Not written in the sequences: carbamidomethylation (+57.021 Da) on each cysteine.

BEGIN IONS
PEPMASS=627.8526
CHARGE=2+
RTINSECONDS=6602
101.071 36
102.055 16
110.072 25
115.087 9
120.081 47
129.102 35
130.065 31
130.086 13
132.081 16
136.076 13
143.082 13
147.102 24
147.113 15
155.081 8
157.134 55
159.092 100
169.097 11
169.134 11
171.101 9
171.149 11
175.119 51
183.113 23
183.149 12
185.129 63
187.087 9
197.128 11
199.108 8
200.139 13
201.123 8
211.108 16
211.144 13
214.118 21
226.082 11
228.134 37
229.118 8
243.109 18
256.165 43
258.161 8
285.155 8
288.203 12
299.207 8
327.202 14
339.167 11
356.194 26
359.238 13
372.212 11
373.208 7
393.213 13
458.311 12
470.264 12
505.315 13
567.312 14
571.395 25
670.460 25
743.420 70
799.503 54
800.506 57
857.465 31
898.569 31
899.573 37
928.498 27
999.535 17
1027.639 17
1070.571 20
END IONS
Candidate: ALAAANPTAWLR (99%)
PTMs: none | Calculated monoisotopic mass: 1253.6881 Da | Mass error: +2.1 ppm | Share of listed intensity explained: 37% | Source protein: Polycystin cation channel PKD1/PKD2 domain-containing protein (CHLRE_12g539650v5, A0A2K3D706) | Location: 3021-3032 | Taxon: Chlamydomonas reinhardtii | Precursor neutral mass: 1253.691 Da
Assignments: {"157.134": "a2", "159.092": "imm W", "175.119": "y1", "185.129": "b2", "214.118": "internal AAA", "256.165": "b3", "288.203": "y2", "299.207": "a4", "327.202": "b4", "372.212": "y6^2+", "743.420": "y6", "857.465": "y7", "928.498": "y8", "999.535": "y9", "1070.571": "y10"}
Probably co-isolated: LNQVEVIVALR [z=2] - b2 228.134, b3 356.194, y3 359.238, y4 458.311, y5 571.395, y6 670.460, y7 799.503, y8 898.569

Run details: The specimen is from Chlamydomonas reinhardtii. The sample: strain: 21gr (CC-1690, mt+); genotype: wild type; material: cilia. Proteins were digested with trypsin. Acquisition details: instrument Q Exactive HF, fragmentation HCD.